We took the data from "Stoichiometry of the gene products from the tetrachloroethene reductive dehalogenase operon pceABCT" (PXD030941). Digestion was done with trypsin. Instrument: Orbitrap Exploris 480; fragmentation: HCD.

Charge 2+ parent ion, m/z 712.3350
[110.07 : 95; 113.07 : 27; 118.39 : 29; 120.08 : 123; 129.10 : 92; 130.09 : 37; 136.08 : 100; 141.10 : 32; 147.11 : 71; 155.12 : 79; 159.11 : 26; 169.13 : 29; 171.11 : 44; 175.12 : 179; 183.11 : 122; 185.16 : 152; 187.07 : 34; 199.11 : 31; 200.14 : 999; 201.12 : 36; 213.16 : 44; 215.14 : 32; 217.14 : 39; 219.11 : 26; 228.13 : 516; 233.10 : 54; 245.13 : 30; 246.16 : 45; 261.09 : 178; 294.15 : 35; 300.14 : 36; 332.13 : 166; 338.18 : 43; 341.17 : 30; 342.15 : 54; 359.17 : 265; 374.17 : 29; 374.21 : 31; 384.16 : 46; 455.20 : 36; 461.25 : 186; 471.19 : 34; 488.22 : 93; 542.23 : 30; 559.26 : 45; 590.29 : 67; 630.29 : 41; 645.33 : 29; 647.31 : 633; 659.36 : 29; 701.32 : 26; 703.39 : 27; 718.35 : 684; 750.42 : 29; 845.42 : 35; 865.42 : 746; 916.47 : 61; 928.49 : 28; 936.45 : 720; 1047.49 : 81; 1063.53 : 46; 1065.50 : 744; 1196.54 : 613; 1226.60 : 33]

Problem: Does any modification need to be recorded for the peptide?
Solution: Negative.

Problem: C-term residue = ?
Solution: R = arginine.

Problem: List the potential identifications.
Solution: NLMEAFAGESQAR
Confidence in the match: 99%

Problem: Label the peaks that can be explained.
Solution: y1+ +R 175.12, y2+ +A 246.16, y3+ +Q 374.21, y4+ +S 461.25, y5+ +E 590.29, y6+ +G 647.31, y7+ +A 718.35, y8+ +F 865.42, y9+ +A 936.45, y10+ +E 1065.50, y11+ +M 1196.54, b2+ +NL 228.13, b3+ +M 359.17, b4+ +E 488.22, b5+ +A 559.26, y6-NH3+ 630.29, y7-NH3+ 701.32, y10-H2O+ 1047.49, b3-H2O+ 341.17, b3-NH3+ 342.15, b4-NH3+ 471.19, b5-NH3+ 542.23, a2+ 200.14, internal-GE 187.07, internal-LM-CO 217.14, internal-AF 219.11, internal-ME-CO 233.10, internal-LM 245.13, internal-ME 261.09, internal-MEA 332.13, internal-LME 374.17, imm. F 120.08

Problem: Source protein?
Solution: Rubrerythrin family protein (GQ588_04790, A0A857DHP0), residues 12 to 24.

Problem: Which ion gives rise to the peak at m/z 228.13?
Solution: The peak at m/z 228.13 is assigned to b2+, which represents the first 2 residues (NL), charge 1+.